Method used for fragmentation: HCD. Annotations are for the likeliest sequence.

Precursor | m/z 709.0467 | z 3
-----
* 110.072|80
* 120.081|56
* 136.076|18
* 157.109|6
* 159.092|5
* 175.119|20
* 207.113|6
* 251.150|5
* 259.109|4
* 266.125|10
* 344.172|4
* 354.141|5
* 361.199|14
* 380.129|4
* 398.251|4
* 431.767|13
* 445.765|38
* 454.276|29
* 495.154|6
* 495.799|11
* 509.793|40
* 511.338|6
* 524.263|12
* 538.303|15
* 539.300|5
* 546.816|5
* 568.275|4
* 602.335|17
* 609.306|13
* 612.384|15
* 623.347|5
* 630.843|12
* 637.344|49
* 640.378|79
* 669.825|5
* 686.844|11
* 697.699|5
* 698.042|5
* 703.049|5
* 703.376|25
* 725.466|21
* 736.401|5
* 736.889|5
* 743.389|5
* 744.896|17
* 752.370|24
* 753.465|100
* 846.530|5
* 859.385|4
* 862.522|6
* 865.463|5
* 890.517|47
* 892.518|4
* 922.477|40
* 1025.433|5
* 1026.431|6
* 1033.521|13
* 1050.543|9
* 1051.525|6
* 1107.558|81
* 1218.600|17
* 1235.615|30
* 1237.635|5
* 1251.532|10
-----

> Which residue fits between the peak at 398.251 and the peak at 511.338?
Here the gap is 113.087, a match for leucine or isoleucine (L/I) with its residue mass of 113.084.

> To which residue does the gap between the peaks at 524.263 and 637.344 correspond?
The gap is 113.081, which matches leucine or isoleucine (L/I), residue mass 113.084.

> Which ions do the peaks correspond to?
110.072 imm H, 136.076 imm Y, 157.109 y1-H2O, 159.092 imm W, 175.119 y1, 251.150 int. LH, 266.125 int. HQ, 344.172 y2-NH3, 361.199 y2, 398.251 b3, 445.765 b7++, 509.793 b8++, 511.338 b4, 524.263 y3, 538.303 b9++, 602.335 b10++, 609.306 y10-H2O++, 612.384 a5, 623.347 b5-NH3, 630.843 b11++, 637.344 y4, 640.378 b5, 686.844 y11++, 703.049 p-H2O+++, 703.376 p-NH3+++, 725.466 a6, 743.389 y12++, 744.896 b13++, 752.370 y5, 753.465 b6, 862.522 a7, 865.463 y6, 890.517 b7, 922.477 y7, 1033.521 y8-NH3, 1050.543 y8, 1107.558 y9, 1218.600 y10-NH3, 1235.615 y10

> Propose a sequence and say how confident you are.
RQLLELHQGQGLDIYWR
Conf.: very high